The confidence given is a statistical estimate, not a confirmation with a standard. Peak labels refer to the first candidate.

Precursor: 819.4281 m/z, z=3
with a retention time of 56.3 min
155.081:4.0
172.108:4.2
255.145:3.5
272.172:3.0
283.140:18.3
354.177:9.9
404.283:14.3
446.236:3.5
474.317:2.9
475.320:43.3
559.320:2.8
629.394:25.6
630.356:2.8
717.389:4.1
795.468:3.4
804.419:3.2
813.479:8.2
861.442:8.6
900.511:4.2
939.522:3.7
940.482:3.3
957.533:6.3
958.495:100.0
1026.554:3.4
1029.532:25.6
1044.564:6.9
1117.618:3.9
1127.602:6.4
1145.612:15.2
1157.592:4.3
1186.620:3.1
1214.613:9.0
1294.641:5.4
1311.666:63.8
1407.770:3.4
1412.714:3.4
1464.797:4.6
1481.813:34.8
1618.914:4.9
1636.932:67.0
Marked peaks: y(2) (272.172), y(4) (446.236), y(5) (559.320), y(6) (630.356), y(7) (717.389), y(8) (804.419), y(9) (861.442), y(10) (958.495), y(11) (1029.532), y(12) (1157.592), y(13) (1214.613), y(14) (1311.666), y(15) (1412.714), b(1) (404.283), b(2) (475.320), b(4) (629.394), b(6) (813.479), b(7) (900.511), b(8) (957.533), b(9) (1044.564), b(10) (1145.612), y(2)-NH3 (255.145), y(10)-H2O (940.482), y(14)-NH3 (1294.641), b(6)-H2O (795.468), b(8)-H2O (939.522), b(9)-H2O (1026.554), b(10)-H2O (1127.602), a(10) (1117.618), internal PG (155.081), internal PGQ (283.140), internal PGQA (354.177)
Sequences that fit:
#1 (tmtpro)-VAPGPSSGSTPGQAPGSSALSSPR | 0.99
Mods: a TMTpro tag on the N-terminus
Formula: C97[13C]7H171N29[15N]2O37
Neutral mass: 2455.262 Da
Order not shown by the fragments: P3-G4, P5-S6, P23-R24

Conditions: Sample: Rattus norvegicus. Conditions of this sample: material: hippocampus; time: young adult (8 weeks old at start); tmt mix: ethanol gavage and water gavage rats; fraction: 1. Peptides were produced with trypsin as the protease. Data were collected on Q Exactive HF.